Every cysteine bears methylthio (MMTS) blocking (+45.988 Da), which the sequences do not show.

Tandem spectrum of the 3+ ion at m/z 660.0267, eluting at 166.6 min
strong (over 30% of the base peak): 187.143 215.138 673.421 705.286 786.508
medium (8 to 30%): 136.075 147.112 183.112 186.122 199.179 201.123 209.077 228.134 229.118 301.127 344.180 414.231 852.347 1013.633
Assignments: y1 at 147.11, y3^2 at 187.14, y6 at 673.42, y7 at 786.51, y9 at 1013.63, b6 at 705.29, b7 at 852.35, internal LS-H2O at 183.11, internal LS at 201.12, internal IN at 228.13, internal LSNV at 414.23
Peptide: KEDSMNFINLLSNVLIK, probability 90%
Modifications: none; Chemical formula: C88H148N22O27S; Calculated monoisotopic mass: 1977.0605 Da; Error: -1.1 ppm; Intensity explained: 71%; Protein: Nucleoporin NUP170 (NUP170, P38181); Location: 1357-1373; Observed mass: 1977.058 Da; Stretches of unproven order: K1-N6, N9-L10, S12-V14

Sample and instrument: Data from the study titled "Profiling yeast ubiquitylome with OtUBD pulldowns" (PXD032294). The specimen is from Saccharomyces cerevisiae. Experimental condition: material: whole cell lysate, affinity pulldown eluate; medium: YPD; time: mid-exponential phase. Enzyme: trypsin. Acquisition was done on Q Exactive.